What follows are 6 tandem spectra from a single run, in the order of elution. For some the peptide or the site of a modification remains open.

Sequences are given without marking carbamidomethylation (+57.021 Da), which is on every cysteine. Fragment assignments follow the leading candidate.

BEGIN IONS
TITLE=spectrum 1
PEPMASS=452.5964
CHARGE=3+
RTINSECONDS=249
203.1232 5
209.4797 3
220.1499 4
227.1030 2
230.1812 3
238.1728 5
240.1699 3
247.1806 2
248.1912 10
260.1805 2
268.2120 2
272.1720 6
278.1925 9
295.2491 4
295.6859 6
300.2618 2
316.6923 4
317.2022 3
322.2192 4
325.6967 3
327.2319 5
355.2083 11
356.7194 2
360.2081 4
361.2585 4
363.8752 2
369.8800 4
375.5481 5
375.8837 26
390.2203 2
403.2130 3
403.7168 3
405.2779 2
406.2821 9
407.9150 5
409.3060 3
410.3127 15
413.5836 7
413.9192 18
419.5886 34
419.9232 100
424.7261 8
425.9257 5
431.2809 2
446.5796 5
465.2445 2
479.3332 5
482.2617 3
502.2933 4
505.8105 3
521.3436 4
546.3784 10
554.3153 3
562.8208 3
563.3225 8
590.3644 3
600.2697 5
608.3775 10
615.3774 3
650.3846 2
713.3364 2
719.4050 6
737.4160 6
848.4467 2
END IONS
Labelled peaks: b5 = 546.3784; y2 = 248.1912; b2-NH3 = 203.1232; y6 = 600.2697; y6-H3PO4 = 502.2933; b6++ = 322.2192; b2 = 220.1499; b3 = 317.2022; b11-H3PO4++ = 505.8105; y7-H3PO4 = 615.3774; y2-H2O = 230.1812; y8-H3PO4++ = 356.7194
First choice: GR[Label:13C(6)]PPK[Label:2H(4)]PLGGGT[Phospho]PK[Label:2H(4)], probability 0.85
Precursor error: +0.3 ppm
Taxon: Homo sapiens
Neutral mass: 1354.767 Da

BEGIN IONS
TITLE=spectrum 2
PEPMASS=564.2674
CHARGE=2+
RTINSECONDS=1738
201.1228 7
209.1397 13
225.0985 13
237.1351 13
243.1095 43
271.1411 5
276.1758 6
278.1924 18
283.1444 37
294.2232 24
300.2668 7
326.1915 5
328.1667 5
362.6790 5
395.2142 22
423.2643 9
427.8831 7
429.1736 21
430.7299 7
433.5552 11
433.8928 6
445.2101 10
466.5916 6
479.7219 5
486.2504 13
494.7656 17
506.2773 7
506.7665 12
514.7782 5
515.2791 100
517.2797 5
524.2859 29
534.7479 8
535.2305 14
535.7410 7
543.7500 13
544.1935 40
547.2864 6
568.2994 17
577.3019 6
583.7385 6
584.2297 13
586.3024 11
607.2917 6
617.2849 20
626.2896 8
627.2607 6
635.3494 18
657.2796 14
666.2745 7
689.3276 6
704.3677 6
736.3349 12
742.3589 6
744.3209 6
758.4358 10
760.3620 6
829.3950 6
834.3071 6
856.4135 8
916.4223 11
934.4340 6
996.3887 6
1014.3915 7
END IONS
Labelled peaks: parent-H3PO4++ = 515.2791; y2 = 294.2232; b3-H3PO4 = 395.2142; y5 = 635.3494; b6-H3PO4 = 736.3349; y3 = 423.2643; y6-H3PO4 = 704.3677; b5-H3PO4 = 607.2917; b6 = 834.3071; b2 = 326.1915
First choice: R[Label:13C(6)]YS[Phospho]PDELR[Label:13C(6)], probability 0.98
Precursor error: -0.8 ppm
Taxon: Homo sapiens
Neutral mass: 1126.520 Da

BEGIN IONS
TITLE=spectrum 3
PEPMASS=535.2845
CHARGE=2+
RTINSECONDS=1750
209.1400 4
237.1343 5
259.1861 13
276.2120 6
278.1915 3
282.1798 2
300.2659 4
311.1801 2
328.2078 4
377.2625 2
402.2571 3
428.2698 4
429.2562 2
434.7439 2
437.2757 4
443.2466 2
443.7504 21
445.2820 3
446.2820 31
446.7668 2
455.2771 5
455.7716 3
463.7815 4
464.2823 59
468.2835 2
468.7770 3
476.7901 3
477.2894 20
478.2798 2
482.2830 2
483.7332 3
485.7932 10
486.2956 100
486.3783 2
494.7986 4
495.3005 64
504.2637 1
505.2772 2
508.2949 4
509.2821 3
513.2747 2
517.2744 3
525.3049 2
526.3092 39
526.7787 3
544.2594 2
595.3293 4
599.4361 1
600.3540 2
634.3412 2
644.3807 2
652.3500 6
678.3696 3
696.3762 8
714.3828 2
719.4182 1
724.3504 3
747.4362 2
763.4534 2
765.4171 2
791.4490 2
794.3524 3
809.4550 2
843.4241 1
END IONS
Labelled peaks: parent-H3PO4++ = 486.2956; y4 = 526.3092; b4-H3PO4 = 446.2820; b2-NH3 = 259.1861; y6-H3PO4 = 696.3762; b2 = 276.2120; y5-H3PO4 = 595.3293; y2 = 328.2078; y4-H2O = 508.2949; b6-H2O = 724.3504; y4-NH3 = 509.2821; y6 = 794.3524; b7-H3PO4 = 791.4490; y2-NH3 = 311.1801; b3 = 377.2625; b6-H3PO4 = 644.3807; b4 = 544.2594; y3 = 429.2562
First choice: IR[Label:13C(6)]TS[Phospho]PTFR[Label:13C(6)], probability 0.99
Precursor error: +2.3 ppm
Taxon: Homo sapiens
Neutral mass: 1068.554 Da

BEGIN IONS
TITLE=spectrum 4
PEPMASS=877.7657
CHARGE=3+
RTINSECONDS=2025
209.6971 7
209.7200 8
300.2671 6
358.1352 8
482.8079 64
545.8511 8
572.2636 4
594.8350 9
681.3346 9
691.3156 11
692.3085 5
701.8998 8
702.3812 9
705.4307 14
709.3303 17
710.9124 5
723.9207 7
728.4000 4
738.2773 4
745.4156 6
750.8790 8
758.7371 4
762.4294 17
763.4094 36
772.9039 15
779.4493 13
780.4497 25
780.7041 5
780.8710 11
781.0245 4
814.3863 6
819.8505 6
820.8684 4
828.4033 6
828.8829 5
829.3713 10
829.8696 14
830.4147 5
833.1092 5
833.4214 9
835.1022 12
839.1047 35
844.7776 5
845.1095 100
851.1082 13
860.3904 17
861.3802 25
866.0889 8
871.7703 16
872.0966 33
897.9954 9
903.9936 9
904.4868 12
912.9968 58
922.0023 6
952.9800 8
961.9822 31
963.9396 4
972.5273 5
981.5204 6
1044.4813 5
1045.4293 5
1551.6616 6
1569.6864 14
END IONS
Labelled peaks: parent-H3PO4+++ = 845.1095; y8++ = 482.8079; y17-H3PO4++ = 912.9968; parent-NH3+++ = 872.0966; y17++ = 961.9822; b7 = 709.3303; parent-H2O+++ = 871.7703; y6 = 705.4307; b16-H3PO4 = 1569.6864; b7-H2O = 691.3156; b4 = 358.1352; y13++ = 750.8790; y17-H2O++ = 952.9800; y13-H3PO4++ = 701.8998; y14-H3PO4++ = 745.4156; y18-H3PO4++ = 981.5204; b7-NH3 = 692.3085; b10 = 1044.4813; b18++ = 963.9396; b6 = 572.2636
First choice: NGGELTHPTHSPGQSS[Phospho]PR[Label:13C(6)]PVISQR[Label:13C(6)], probability 0.75; or NGGELTHPTHS[Phospho]PGQSSPR[Label:13C(6)]PVISQR[Label:13C(6)], probability 0.05; or NGGELTHPTHSPGQS[Phospho]SPR[Label:13C(6)]PVISQR[Label:13C(6)], probability 0.05
These differ only in where the modification sits.
Taxon: Homo sapiens
Neutral mass: 2630.275 Da

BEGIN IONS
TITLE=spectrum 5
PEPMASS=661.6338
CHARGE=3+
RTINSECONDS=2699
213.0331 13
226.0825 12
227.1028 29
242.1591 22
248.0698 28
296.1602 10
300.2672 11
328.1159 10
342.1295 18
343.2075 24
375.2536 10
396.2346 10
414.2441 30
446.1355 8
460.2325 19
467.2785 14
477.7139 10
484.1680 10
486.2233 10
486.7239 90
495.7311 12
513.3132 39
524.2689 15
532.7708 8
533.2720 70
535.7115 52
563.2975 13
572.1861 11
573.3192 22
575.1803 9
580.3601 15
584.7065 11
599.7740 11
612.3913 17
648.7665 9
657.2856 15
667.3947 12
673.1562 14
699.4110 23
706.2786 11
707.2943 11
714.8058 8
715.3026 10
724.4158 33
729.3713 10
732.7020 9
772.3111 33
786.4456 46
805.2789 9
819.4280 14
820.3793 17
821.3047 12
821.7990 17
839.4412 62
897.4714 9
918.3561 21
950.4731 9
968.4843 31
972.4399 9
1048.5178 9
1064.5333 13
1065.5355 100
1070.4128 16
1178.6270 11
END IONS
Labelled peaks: y10 = 1065.5355; y10++ = 533.2720; y8 = 839.4412; y7 = 724.4158; y9 = 968.4843; b2 = 248.0698; b7 = 918.3561; int(PED) = 342.1295; b7-H3PO4 = 820.3793; y5 = 580.3601; y10-H2O++ = 524.2689; b5 = 673.1562; y4 = 467.2785; y15-H3PO4++ = 819.4280; y6 = 667.3947; y11 = 1178.6270; b6-H3PO4 = 707.2943; int(EK[Label:2H(4)]I) = 375.2536; y10-NH3 = 1048.5178; b5-H3PO4 = 575.1803; y9-H2O = 950.4731; b6 = 805.2789; b4-H3PO4 = 446.1355
First choice: SCS[Phospho]EEK[Label:2H(4)]IPEDGSLNTTK[Label:2H(4)], probability 0.98
Precursor error: +0.2 ppm
Taxon: Homo sapiens
Neutral mass: 1981.880 Da

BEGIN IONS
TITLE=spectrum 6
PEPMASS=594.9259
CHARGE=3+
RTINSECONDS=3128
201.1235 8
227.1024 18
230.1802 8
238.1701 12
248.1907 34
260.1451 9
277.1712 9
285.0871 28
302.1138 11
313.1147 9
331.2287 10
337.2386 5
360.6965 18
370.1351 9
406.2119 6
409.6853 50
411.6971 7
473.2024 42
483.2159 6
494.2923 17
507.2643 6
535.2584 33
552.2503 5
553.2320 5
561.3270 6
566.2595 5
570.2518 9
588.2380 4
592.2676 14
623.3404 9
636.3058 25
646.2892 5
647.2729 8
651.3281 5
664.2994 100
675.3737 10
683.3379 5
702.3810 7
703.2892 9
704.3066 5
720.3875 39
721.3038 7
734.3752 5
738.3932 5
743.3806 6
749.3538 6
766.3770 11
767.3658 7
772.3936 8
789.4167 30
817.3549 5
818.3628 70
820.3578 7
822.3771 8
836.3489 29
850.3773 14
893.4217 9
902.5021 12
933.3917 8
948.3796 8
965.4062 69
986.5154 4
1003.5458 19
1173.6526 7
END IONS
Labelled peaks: b5 = 664.2994; y6 = 818.3628; b7 = 965.4062; y6++ = 409.6853; y6-H3PO4 = 720.3875; y2 = 248.1907; b4 = 535.2584; a5 = 636.3058; int(PE) = 227.1024; y6-H3PO4++ = 360.6965; y4-H3PO4 = 494.2923; b6 = 850.3773; y4 = 592.2676; int(WD) = 302.1138; y3-H3PO4 = 331.2287; b2 = 277.1712; b2-NH3 = 260.1451; b5-NH3 = 647.2729; b7-NH3 = 948.3796; y2-H2O = 230.1802; y7 = 933.3917; y5 = 721.3038; b3 = 406.2119; a4 = 507.2643; b5-H2O = 646.2892
First choice: NR[Label:13C(6)]EEEWDPEYT[Phospho]PK[Label:2H(4)], probability 0.99
Precursor error: +0.9 ppm
Taxon: Homo sapiens
Neutral mass: 1781.756 Da

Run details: The sample under study is from Homo sapiens. The study asks why CD22BBz CAR T-cells respond poorly to antigen-low leukemia, using SILAC phosphoproteomics. CD22BBz CAR Jurkat cells were co-incubated for 15 minutes with NALM6 cells expressing wild-type or low CD22. Heavy and light CAR-Jurkat cells were mixed per replicate, with label-flip in two of four replicates. The sample: strain: Jurkat (CD22BBz CAR clone) co-incubated with NALM6; material: cells; time: 15 min co-incubation; extract: phosphopeptides (TiO2 and Fe-NTA enrichment); fraction: high pH fraction 5. Cleavage enzyme: trypsin. Spectra were acquired by HCD fragmentation; the instrument was Q Exactive HF-X.